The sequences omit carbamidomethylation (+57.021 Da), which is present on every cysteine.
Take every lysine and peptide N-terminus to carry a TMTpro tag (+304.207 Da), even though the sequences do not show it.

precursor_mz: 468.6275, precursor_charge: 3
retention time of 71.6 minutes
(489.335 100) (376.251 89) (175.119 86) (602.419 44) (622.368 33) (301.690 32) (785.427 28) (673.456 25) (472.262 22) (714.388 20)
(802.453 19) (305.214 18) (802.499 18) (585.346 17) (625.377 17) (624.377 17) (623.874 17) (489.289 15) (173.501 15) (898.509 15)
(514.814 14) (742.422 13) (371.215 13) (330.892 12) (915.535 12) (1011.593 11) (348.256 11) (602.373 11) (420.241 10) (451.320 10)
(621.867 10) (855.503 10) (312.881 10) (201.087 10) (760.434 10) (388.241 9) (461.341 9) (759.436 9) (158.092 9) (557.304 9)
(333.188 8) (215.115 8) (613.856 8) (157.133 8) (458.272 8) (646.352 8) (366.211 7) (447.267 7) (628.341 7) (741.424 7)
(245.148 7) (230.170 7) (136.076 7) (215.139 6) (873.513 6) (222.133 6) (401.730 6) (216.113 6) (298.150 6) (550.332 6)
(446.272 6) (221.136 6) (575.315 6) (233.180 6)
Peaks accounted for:
175.119: y1
388.241: y3
489.289: y4
245.148: y4++
602.373: y5
301.690: y5++
366.211: y6++
802.453: y7
401.730: y7++
915.535: y8
458.272: y8++
514.814: y9++
376.251: b1
489.335: b2
602.419: b3
673.456: b4
802.499: b5
158.092: y1-NH3
371.215: y3-NH3
472.262: y4-NH3
585.346: y5-NH3
714.388: y6-NH3
785.427: y7-NH3
898.509: y8-NH3
1011.593: y9-NH3
348.256: a1
461.341: a2
201.087: int(AE)
215.139: int(LT)
305.214: cleaved tag
Call: AILAELTGRR
Estimated confidence: 99%
Other possibilities: none in contention
Chemical formula: C55[13C]7H111N17[15N]2O17; Calculated monoisotopic mass: 1402.8581 Da; Precursor mass error: +1.8 ppm; Observed mass: 1402.861 Da; Residues whose order the peaks leave open: G8-R9

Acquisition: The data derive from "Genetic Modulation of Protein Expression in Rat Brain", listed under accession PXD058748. The sample was prepared from Rattus norvegicus. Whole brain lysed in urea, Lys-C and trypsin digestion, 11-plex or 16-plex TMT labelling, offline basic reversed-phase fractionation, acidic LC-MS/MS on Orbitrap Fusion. Conditions of this sample: material: whole brain. Peptides were generated by digestion with trypsin. The peptide ions were fragmented by HCD; the mass spectrometer was Orbitrap Fusion.